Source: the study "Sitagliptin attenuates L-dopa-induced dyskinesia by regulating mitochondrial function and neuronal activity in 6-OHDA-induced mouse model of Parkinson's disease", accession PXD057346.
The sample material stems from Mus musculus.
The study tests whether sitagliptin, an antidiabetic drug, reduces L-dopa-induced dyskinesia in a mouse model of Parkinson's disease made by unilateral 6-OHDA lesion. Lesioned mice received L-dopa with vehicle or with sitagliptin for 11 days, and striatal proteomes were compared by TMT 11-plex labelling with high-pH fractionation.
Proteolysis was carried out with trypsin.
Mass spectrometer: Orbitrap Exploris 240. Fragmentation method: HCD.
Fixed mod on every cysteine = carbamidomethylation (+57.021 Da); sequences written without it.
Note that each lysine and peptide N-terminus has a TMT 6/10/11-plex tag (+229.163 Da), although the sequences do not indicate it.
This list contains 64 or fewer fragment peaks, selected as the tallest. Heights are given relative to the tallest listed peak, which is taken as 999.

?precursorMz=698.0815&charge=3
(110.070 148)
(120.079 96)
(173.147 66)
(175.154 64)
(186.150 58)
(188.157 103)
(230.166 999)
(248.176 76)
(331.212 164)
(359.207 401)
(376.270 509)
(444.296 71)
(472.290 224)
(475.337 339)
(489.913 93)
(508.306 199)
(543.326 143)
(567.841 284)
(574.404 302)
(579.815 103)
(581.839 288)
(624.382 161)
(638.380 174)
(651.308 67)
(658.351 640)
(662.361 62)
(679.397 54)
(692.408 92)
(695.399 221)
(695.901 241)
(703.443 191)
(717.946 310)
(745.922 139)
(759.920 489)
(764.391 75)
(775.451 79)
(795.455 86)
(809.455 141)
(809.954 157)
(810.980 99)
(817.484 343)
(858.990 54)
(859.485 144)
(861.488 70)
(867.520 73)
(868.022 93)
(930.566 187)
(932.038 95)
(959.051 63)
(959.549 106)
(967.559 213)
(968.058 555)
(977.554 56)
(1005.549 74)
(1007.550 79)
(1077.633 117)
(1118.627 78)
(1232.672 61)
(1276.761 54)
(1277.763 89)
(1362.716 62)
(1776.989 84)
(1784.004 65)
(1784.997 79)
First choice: EIADKFINEVVK
Chance of being right: 99%
PTMs: only the fixed ones
Calculated monoisotopic mass: 2091.2548 Da
Precursor mass error: -15.4 ppm
Explained intensity: 66%
Source protein: 4-trimethylaminobutyraldehyde dehydrogenase (Aldh9a1, Q9JLJ2)
Order taken from the database: none
Peak identities:
(110.070 148) <?>
(120.079 96) <F immonium>
(173.147 66) <?>
(175.154 64) <?>
(186.150 58) <?>
(188.157 103) <?>
(230.166 999) <whole tag>
(248.176 76) <?>
(331.212 164) <a1>
(359.207 401) <b1>
(376.270 509) <y1>
(444.296 71) <a2>
(472.290 224) <b2>
(475.337 339) <y2>
(489.913 93) <?>
(508.306 199) <b5 2+>
(543.326 143) <b3>
(567.841 284) <?>
(574.404 302) <y3>
(579.815 103) <?>
(581.839 288) <b6 2+>
(624.382 161) <?>
(638.380 174) <b7 2+>
(651.308 67) <?>
(658.351 640) <b4>
(662.361 62) <?>
(679.397 54) <?>
(692.408 92) <p-NH3 3+>
(695.399 221) <b8 2+>
(695.901 241) <b8 2+ M+1>
(703.443 191) <y4>
(717.946 310) <y8 2+>
(745.922 139) <?>
(759.920 489) <b9 2+>
(764.391 75) <?>
(775.451 79) <?>
(795.455 86) <?>
(809.455 141) <b10 2+>
(809.954 157) <b10 2+ M+1>
(810.980 99) <y10 2+>
(817.484 343) <y5>
(858.990 54) <b11 2+>
(859.485 144) <?>
(861.488 70) <?>
(867.520 73) <y11 2+>
(868.022 93) <y11 2+ M+1>
(930.566 187) <y6>
(932.038 95) <?>
(959.051 63) <?>
(959.549 106) <?>
(967.559 213) <?>
(968.058 555) <?>
(977.554 56) <?>
(1005.549 74) <?>
(1007.550 79) <?>
(1077.633 117) <y7>
(1118.627 78) <?>
(1232.672 61) <?>
(1276.761 54) <?>
(1277.763 89) <?>
(1362.716 62) <?>
(1776.989 84) <?>
(1784.004 65) <?>
(1784.997 79) <?>